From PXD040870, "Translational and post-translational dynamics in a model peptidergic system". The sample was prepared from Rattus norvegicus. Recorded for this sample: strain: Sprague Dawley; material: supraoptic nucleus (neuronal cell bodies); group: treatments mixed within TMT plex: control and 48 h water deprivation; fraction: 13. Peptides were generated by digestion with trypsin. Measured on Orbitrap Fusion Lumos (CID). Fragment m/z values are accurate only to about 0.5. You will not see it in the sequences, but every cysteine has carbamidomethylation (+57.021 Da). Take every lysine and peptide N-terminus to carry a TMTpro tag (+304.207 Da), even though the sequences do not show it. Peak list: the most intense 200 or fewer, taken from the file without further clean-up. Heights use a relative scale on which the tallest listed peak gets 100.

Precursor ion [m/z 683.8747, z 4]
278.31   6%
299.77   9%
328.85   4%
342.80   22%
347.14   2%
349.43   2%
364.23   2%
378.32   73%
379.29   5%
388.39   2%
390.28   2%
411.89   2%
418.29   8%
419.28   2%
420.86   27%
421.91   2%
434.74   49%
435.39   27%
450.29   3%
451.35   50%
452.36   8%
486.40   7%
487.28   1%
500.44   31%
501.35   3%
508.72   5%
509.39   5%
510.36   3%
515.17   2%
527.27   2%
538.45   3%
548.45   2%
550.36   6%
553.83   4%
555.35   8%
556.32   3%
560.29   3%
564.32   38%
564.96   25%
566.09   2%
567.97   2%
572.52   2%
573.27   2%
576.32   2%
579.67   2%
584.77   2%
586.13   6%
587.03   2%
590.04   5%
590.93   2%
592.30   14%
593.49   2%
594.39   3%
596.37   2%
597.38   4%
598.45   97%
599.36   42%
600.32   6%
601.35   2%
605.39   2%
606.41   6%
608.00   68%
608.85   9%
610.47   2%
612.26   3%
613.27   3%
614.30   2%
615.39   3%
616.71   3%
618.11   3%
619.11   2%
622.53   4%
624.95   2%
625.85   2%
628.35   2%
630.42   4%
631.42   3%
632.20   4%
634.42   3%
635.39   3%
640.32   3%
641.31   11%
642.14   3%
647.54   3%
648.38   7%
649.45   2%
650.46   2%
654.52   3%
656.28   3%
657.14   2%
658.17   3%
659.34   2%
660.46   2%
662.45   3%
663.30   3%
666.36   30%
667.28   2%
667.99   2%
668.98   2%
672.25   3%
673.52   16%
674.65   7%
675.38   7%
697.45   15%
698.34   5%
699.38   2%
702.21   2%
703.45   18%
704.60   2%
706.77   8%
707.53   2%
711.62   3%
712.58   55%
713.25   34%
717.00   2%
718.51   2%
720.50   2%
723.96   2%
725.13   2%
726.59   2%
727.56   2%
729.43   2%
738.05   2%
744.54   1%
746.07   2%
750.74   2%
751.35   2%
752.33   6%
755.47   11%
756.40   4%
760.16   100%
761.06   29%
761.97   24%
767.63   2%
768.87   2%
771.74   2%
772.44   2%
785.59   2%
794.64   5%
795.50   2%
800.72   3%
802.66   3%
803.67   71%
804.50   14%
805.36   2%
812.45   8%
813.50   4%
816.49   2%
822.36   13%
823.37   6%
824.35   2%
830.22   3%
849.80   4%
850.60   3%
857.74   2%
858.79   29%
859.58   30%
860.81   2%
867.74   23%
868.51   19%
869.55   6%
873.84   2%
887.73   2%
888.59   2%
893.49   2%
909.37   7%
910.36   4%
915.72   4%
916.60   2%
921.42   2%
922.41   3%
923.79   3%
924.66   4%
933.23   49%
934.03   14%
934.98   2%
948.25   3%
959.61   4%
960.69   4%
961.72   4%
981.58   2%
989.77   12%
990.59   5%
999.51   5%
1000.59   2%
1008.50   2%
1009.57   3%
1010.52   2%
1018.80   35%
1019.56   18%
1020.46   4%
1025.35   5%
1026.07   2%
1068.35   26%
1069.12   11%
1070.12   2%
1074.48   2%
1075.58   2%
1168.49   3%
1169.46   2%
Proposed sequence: IHEAIMQSPPIHDFDVFK
P(correct): 99%
Modifications: only the fixed ones | Molecular formula: C114[13C]14H196N26[15N]4O33S | Monoisotopic mass: 2731.4653 Da | Precursor error: +1.6 ppm | Matched intensity: 56% | Cleavages seen: 13 of 17 | Source protein: Damage-control phosphatase ARMT1 (Armt1, Q6AYT5) | Residues: 124-141 | Stretches of unproven order: P9-D13
Fragment assignments: 451.35 y1 | 598.45 y2 | 299.77 y2++ | 697.45 y3 | 812.45 y4 | 959.61 y5 | 760.16 y10++ | 803.67 y11++ | 867.74 y12++ | 933.23 y13++ | 989.77 y14++ | 418.29 b1 | 555.35 b2 | 342.80 b3++ | 755.47 b4 | 378.32 b4++ | 434.74 b5++ | 999.51 b6 | 500.44 b6++ | 564.32 b7++ | 608.00 b8++ | 592.30 b13+++ | 641.31 b14+++ | 1018.80 b15++ | 1068.35 b16++ | 712.58 b16+++ | 666.36 b3-H2O | 419.28 b1 M+1 | 452.36 y1 M+1 | 556.32 b2 M+1 | 599.36 y2 M+1 | 667.28 b3-H2O M+1 | 698.34 y3 M+1 | 756.40 b4 M+1 | 813.50 y4 M+1 | 1000.59 b6 M+1